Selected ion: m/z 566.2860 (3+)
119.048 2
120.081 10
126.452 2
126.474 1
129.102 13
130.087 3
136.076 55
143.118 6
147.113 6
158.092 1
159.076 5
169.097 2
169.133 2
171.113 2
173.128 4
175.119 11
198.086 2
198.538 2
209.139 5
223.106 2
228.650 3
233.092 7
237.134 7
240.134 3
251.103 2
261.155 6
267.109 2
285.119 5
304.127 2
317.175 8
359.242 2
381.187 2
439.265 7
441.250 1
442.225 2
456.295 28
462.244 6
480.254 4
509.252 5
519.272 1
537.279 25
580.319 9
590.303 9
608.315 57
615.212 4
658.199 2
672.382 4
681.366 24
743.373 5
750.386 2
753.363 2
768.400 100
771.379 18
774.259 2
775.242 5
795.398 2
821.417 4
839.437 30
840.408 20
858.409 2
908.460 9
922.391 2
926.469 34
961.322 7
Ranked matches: {"HVGSVGAYSASN[Ammonia-loss]GAPAIR": "70%"}
Precursor neutral mass: 1695.836 Da
Assigned peaks:
ion	m/z
y1	175.12
y3	359.24
y4	456.30
y4^2	228.65
y7	681.37
y8	768.40
y9	839.44
y10	926.47
b2	237.13
b4	381.19
b5	480.25
b6	537.28
b7	608.32
b8	771.38
b9	858.41
y1-NH3	158.09
y4-NH3	439.27
y8-H2O	750.39
y10-H2O	908.46
b5-H2O	462.24
b6-H2O	519.27
b7-H2O	590.30
b8-H2O	753.36
b9-H2O	840.41
a2	209.14
a7	580.32
SA internal	159.08
AP internal	169.10
YS-CO internal	223.11
YS-H2O internal	233.09
APA internal	240.13
YS internal	251.10
Imm-Y	136.08

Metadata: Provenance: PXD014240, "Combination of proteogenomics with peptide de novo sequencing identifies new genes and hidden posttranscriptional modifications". The sample was obtained from Sordaria macrospora. Recorded for this sample: strain: R19027 (wild type); genotype: wild type; genome: PRJNA391581; material: mycelium; time: 7 days; medium: BMM liquid medium; method: trypsin digestion, pH 8. Digestion: trypsin.